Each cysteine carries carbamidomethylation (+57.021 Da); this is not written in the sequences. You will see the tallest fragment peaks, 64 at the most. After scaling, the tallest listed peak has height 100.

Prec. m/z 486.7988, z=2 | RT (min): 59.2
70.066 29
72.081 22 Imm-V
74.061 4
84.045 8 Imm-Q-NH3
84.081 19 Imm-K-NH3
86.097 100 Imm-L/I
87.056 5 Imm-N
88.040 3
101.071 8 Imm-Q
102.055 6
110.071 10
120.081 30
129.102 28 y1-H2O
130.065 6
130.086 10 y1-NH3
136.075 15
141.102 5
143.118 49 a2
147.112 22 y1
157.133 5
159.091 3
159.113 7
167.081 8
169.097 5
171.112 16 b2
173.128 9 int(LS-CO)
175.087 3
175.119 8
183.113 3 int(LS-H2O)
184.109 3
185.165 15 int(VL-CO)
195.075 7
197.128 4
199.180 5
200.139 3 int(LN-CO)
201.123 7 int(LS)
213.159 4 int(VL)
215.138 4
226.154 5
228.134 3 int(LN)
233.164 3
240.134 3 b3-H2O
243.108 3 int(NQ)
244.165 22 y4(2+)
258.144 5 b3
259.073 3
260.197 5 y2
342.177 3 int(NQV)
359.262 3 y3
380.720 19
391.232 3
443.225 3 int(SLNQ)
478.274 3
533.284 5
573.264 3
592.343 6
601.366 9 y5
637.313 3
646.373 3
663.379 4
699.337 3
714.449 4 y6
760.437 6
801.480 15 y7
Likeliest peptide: GLSLNQVLK as its M+1 isotope
Match probability: 90%
Lower-ranked matches: LVPAFLQGK (confidence 5%)
The evidence is split between these peptides.
Formula: C43H78N12O13
Precursor neutral mass: 971.583 Da (M+1 peak)

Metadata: Sample source (organism): Nasonia vitripennis. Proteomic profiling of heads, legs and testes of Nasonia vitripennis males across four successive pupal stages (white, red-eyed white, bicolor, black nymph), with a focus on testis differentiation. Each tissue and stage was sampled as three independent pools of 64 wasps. The digestion used trypsin. Measurements were performed with Q Exactive HF as the instrument.